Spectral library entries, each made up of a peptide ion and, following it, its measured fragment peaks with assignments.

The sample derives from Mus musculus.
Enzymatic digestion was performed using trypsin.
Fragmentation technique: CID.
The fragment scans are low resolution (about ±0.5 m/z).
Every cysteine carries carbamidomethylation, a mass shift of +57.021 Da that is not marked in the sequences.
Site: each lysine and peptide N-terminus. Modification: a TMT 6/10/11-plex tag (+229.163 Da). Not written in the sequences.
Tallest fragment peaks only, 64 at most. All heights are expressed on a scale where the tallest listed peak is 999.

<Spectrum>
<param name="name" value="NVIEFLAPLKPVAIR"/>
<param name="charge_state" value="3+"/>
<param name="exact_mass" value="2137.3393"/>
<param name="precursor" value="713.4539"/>
<mass_to_charge>376.2 392.3 412.4 427.1 443.2 535.1 544.2 555.2 556.3 561.9 597.3 600.2 621.9 629.9 632.1 635.7 654.0 658.2 668.9 678.4 685.0 686.4 692.4 695.0 695.7 697.6 698.6 700.0 700.8 701.5 704.3 707.4 727.4 739.3 743.2 780.1 783.3 784.2 792.4 823.3 824.3 825.3 830.2 832.5 837.9 848.5 852.3 853.3 881.9 898.1 925.9 945.2 946.2 955.1 982.5 983.2 990.6 991.5 992.4 993.2 1016.4 1122.6 1123.6 1355.5</mass_to_charge>
<h>51 199 103 55 48 40 46 42 46 344 96 57 360 128 51 56 40 159 50 999 183 66 102 41 73 68 92 80 50 56 83 254 100 87 43 59 531 139 215 133 127 71 42 152 67 64 39 45 45 73 51 89 41 48 63 43 95 138 102 44 136 115 45 56</h>
<assignment>"" "" "" "" "b2" "" "" "y5" "b3" "y8^2" "y9^2" "" "" "" "" "" "y10^2" "" "" "" "b4" "" "" "" "" "" "" "" "" "" "" "parent-H2O^3" "y11^2" "" "" "" "" "" "b10^2 or y12^2" "" "" "" "" "" "" "y13^2" "" "" "" "y14^2" "b13^2" "b6" "b6 13C" "" "b14^2" "" "" "" "" "" "b7" "y8" "y8 13C" ""</assignment>
</Spectrum>
Probability correct: 99%

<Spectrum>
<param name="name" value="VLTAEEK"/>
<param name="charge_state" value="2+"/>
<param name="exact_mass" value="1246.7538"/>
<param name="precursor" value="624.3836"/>
<mass_to_charge>188.2 230.2 231.1 301.2 328.2 329.2 330.2 375.5 376.2 377.1 414.3 442.2 443.1 460.2 487.2 499.2 504.5 505.2 506.1 515.3 525.2 543.2 544.2 545.2 546.0 547.1 570.2 586.3 589.4 593.2 594.1 596.2 597.8 598.5 601.1 602.3 606.2 614.2 615.3 634.2 635.2 705.2 706.4 715.3 743.2 744.4 788.2 806.2 807.2 844.3 872.4 890.4 901.3 918.8 919.5 1018.5 1072.4 1073.4 1075.4 1089.4 1090.4 1091.4 1092.4 1093.6</mass_to_charge>
<h>18 410 15 203 30 483 28 19 299 18 39 377 43 20 34 43 14 376 26 20 30 295 33 39 50 53 14 15 32 25 15 46 41 14 30 210 19 126 555 201 26 353 29 29 362 41 38 559 107 32 313 103 27 41 999 206 35 18 28 214 399 121 248 271</h>
<assignment>"" "" "" "a1" "" "b1" "" "" "y1" "y1 13C" "a2" "b2" "b2 13C" "y6^2" "y2-H2O" "" "" "y2" "y2 13C" "a3" "b3-H2O" "b3" "b3 13C" "" "" "" "" "" "" "" "" "b4-H2O" "" "" "" "" "" "b4" "parent-H2O^2" "y3" "y3 13C" "y4" "" "a5" "b5" "b5 13C" "y5-H2O" "y5" "y5 13C" "a6" "b6" "" "y6-H2O" "" "y6" "" "" "" "" "" "" "" "" ""</assignment>
</Spectrum>
Probability correct: 98%

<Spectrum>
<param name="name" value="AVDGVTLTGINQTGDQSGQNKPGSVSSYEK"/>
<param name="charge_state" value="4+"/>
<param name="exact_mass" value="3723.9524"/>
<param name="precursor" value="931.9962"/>
<mass_to_charge>505.3 513.1 513.9 579.1 592.0 668.3 671.5 700.0 750.7 755.3 770.7 776.6 827.6 836.9 842.4 843.3 848.8 851.5 857.5 885.3 891.7 897.2 900.0 901.8 906.1 907.9 908.8 914.4 917.1 919.0 919.7 920.4 923.2 923.9 944.4 950.6 956.3 963.8 986.4 987.4 991.3 1008.6 1028.6 1044.6 1062.9 1068.6 1085.7 1093.7 1094.7 1105.7 1114.1 1117.8 1156.5 1157.6 1164.3 1165.2 1182.5 1183.5 1184.6 1228.6 1272.7 1277.3 1285.8 1370.8</mass_to_charge>
<h>50 24 34 42 132 31 47 66 147 30 133 34 68 28 169 108 999 25 41 46 39 65 28 27 77 30 25 53 31 61 36 82 99 79 68 32 87 129 37 25 33 26 37 33 30 42 46 36 24 25 179 34 56 34 73 48 141 161 33 38 334 28 66 24</h>
<assignment>"y2" "" "" "" "y9^2" "y3" "" "" "" "y4" "" "" "" "" "y5" "y5 13C" "" "" "" "b7" "" "" "" "" "" "" "" "" "" "" "" "y13^2" "" "" "" "" "" "" "b8" "b8 13C" "" "" "" "" "" "" "" "" "" "" "" "" "b10" "b10 13C" "" "" "y9" "" "" "" "" "" "" ""</assignment>
</Spectrum>
Probability correct: 99%

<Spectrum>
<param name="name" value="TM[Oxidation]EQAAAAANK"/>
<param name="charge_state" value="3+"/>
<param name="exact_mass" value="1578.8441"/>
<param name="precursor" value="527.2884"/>
<mass_to_charge>230.2 316.8 338.2 339.1 347.2 352.3 376.2 377.2 387.9 403.7 414.3 439.4 444.4 456.4 472.3 473.2 475.0 478.7 484.3 487.0 487.8 489.0 490.2 491.3 492.7 494.1 495.4 497.0 499.4 501.3 503.1 505.2 506.1 506.9 508.6 509.3 510.4 512.6 515.5 516.4 517.1 518.5 520.4 521.5 523.1 544.2 545.8 561.2 562.2 593.8 594.7 603.0 606.3 612.0 615.3 632.2 633.2 650.2 693.1 712.4 714.2 715.1 716.1 948.1</mass_to_charge>
<h>17 29 46 32 23 32 172 44 31 37 22 112 111 30 17 109 686 34 16 31 70 21 295 117 288 32 94 21 30 164 30 76 34 46 20 42 999 50 819 47 32 108 38 440 70 58 761 169 39 67 23 129 21 21 17 53 18 22 26 21 31 34 53 17</h>
<assignment>"" "" "" "" "" "y5^2" "y1" "y1 13C" "" "" "" "b6^2" "" "" "" "y2-NH3" "b7^2" "" "" "" "" "" "y2" "y2 13C" "" "" "" "" "" "b8-H2O^2" "" "" "" "" "" "" "b8^2" "" "" "" "" "" "" "parent-H2O^3" "" "" "b9^2" "y3" "y3 13C" "" "" "b10^2" "" "" "" "y4" "y4 13C" "" "" "" "" "" "" ""</assignment>
</Spectrum>
Probability correct: 98%

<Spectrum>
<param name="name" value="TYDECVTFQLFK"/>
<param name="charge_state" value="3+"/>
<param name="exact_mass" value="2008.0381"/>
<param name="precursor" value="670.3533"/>
<mass_to_charge>376.2 377.1 382.9 436.9 456.2 474.9 504.3 505.2 515.7 523.3 524.3 532.2 533.0 549.9 596.1 614.4 623.0 625.8 632.1 632.9 634.2 636.0 637.2 639.3 643.2 644.3 645.1 647.1 649.1 650.2 651.3 652.3 653.1 655.5 656.3 657.0 658.7 661.1 661.8 664.3 679.8 687.0 687.7 696.6 704.0 725.5 729.5 736.1 744.1 753.1 759.2 764.3 765.3 768.9 771.1 773.5 774.2 776.4 808.8 811.3 817.6 851.4 997.1 1098.4</mass_to_charge>
<h>255 81 24 24 42 28 22 51 25 426 113 39 23 51 39 268 51 73 25 22 37 149 43 23 47 93 110 66 22 43 43 29 71 27 26 61 248 41 34 29 34 66 93 24 23 27 24 24 999 84 26 57 25 28 21 31 25 55 41 38 341 42 62 40</h>
<assignment>"y1" "y1 13C" "" "" "" "" "" "" "" "y2" "y2 13C" "" "" "" "" "b8-H2O^2" "" "" "" "" "" "y8^2 or y3" "" "" "" "" "" "" "" "" "" "" "" "" "" "" "" "" "" "" "" "" "b9^2" "" "" "" "" "" "b10^2" "" "" "y4" "y4 13C" "" "" "" "" "" "" "" "b11^2" "" "" "b7"</assignment>
</Spectrum>
Probability correct: 99%

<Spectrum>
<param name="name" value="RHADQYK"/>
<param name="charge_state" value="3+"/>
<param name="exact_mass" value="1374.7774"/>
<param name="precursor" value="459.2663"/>
<mass_to_charge>230.2 319.3 346.7 355.3 376.2 384.5 410.7 432.8 445.1 447.9 450.7 453.5 509.7 512.3 539.2 609.5 610.6 611.6 650.2 667.2 668.2</mass_to_charge>
<h>14 12 22 318 19 20 13 999 14 16 13 63 14 34 14 48 45 21 19 97 22</h>
<assignment>"" "" "" "b4^2" "" "" "" "" "" "" "" "parent-H2O^3" "" "" "" "" "" "" "" "y3" "y3 13C"</assignment>
</Spectrum>
Probability correct: 98%